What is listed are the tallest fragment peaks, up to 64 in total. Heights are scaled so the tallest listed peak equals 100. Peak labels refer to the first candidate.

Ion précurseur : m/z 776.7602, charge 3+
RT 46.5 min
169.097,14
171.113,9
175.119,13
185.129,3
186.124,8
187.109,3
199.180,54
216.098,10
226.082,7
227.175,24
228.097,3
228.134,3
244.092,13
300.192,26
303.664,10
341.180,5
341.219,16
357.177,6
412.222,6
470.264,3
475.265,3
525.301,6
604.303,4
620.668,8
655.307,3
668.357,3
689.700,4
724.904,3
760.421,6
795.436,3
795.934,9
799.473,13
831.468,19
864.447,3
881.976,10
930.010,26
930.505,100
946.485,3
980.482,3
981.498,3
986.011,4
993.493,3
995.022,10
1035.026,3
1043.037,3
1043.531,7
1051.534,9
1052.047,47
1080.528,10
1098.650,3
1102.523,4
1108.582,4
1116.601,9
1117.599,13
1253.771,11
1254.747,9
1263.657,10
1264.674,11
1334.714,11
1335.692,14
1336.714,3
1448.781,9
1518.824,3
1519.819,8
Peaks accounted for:
y1 175.119
y4 475.265
y5 604.303
y7 831.468
y8 946.485
y10 1116.601
y11 1263.657
y12 1334.714
y14 1518.824
y15(2+) 795.436
y18(2+) 930.010
y20(2+) 1051.534
b2 227.175
b3 341.219
b4 470.264
b6 668.357
y19-17(2+) 986.011
y20-17(2+) 1043.037
b9-17 864.447
a2 199.180
PTAA internal 341.180
INE internal 357.177
PTAAA internal 412.222
PTAAAL internal 525.301
y20-17(2+)+i 1043.531
y10+i 1117.599
Candidates:
* IINEPTAAALAFGLDKVEKGDR | 0.99
Calculated monoisotopic mass: 2327.2485 Da
Mass error: +4.4 ppm
Explained intensity: 39%
Backbone bonds with an ion: 14 of 21
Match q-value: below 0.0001
Residues whose order the peaks leave open: P5-T6, A9-L10, G13-L14, K16-V17, K19-D21

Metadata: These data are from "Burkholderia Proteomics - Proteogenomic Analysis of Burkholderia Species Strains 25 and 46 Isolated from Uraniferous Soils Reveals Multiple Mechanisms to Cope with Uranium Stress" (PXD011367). This one is from Burkholderia sp. H5.7(2011). Experimental condition: strain: SRS-46; genome: SAMN08567954; material: cells; treatment: uranyl nitrate; dose: 1000 µM uranium; time: 1 day; medium: 4 M medium with 0.04% yeast extract. Protease used: trypsin. The instrument in this experiment was Q Exactive.